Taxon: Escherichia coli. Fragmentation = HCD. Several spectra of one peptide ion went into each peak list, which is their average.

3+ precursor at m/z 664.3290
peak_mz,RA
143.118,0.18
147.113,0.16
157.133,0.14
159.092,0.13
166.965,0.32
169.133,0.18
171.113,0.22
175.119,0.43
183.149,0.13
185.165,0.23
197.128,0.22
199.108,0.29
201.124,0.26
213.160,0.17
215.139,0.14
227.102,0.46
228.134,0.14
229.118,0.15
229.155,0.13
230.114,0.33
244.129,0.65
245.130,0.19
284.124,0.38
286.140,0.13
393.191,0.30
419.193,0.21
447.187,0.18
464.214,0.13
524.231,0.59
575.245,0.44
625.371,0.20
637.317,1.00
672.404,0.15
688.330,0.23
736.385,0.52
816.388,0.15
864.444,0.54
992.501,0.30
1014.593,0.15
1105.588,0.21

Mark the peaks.
175.119 y1; 393.191 y3; 524.231 y4; 637.317 y5; 736.385 y6; 864.444 y7; 992.501 y8; 1105.588 y9; 284.124 PEG internal; 447.187 PEGY internal; 575.245 PEGYQ internal; 688.330 PEGYQL internal

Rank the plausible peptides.
Q[-17.0265]TVPEGYQLQQVLMMSR (0.99)

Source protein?
Glucose-1-phosphatase (agp, P19926), residues 23 to 39.

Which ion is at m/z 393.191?
m/z: 393.191 | Ion: y3 | Description: the last 3 residues (MSR), charge 1+